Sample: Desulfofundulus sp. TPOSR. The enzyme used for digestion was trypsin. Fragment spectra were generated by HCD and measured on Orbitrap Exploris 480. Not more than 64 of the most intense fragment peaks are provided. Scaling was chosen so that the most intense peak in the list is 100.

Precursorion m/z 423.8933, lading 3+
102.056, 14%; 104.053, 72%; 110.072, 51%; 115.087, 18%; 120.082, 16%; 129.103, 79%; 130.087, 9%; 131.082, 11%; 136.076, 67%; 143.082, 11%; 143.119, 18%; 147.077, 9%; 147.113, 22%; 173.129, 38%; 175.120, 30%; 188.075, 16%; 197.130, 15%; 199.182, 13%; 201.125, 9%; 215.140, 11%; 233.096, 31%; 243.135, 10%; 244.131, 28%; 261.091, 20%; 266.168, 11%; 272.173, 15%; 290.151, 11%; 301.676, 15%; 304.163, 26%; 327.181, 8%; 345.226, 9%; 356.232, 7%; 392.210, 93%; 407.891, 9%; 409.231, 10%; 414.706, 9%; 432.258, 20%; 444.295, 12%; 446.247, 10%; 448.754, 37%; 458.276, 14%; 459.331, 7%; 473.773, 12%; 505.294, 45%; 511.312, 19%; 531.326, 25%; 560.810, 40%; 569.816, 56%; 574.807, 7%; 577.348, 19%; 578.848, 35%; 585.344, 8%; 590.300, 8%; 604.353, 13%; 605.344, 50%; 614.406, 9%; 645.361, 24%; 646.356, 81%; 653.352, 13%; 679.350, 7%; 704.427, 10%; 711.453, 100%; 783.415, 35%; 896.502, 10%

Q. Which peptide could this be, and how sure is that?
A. MELLHDVKER [confident]

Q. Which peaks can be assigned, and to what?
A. y1 = 175.120; y2 = 304.163; y3 = 432.258; y4 = 531.326; y4(2+) = 266.168; y5 = 646.356; y6 = 783.415; y6(2+) = 392.210; y7 = 896.502; y7(2+) = 448.754; y8(2+) = 505.294; y9(2+) = 569.816; b2 = 261.091; y9-18(2+) = 560.810; a2 = 233.096; EL-28 internal = 215.140; EL internal = 243.135; E immonium = 102.056; M immonium = 104.053; H immonium = 110.072